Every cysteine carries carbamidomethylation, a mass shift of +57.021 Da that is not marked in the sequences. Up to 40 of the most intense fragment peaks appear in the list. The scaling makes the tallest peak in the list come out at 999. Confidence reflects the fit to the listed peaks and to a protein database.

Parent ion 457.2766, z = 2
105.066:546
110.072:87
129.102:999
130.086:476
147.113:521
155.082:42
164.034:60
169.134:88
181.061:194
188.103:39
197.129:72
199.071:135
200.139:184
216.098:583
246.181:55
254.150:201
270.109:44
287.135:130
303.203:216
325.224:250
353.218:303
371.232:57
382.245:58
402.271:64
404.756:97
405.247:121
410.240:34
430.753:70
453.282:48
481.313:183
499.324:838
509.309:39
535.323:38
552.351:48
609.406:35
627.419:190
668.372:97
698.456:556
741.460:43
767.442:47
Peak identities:
  147.11 y1 +K
  246.18 y2 +V
  303.20 y3 +G
  402.27 y4 +V
  499.32 y5 +P
  627.42 y6 +K
  698.46 y7 +A
  216.10 b2 +SQ
  287.14 b3 +A
  668.37 b7
  767.44 b8 +V
  129.10 y1-H2O
  130.09 y1-NH3
  405.25 y8-NH3++
  199.07 b2-NH3
  270.11 b3-NH3
  188.10 a2
  169.13 internal-PV-CO
  197.13 internal-PV
  200.14 internal-AK
  254.15 internal-PVG
  325.22 internal-KPV
  353.22 internal-PVGV
  382.25 internal-KPVG
Peptide call: SQAKPVGVK
Probability correct: 99%
Also possible: none in contention
Modified residues: none; Chemical formula: C40H72N12O12; Calculated mass: 912.5393 Da; Error: -0.7 ppm; Matched intensity: 79%; Protein: Activator of 90 kDa heat shock protein ATPase homolog 1 (Ahsa1, Q8BK64); Residues: 195-203; Residues the ladder does not order: S1-Q2

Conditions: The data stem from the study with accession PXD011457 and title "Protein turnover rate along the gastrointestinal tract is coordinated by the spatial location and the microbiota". The biological source of the sample is Mus musculus. Conditions of this sample: fraction: SAX fraction pH 11. The digest was prepared with trypsin. Fragmentation was carried out by HCD.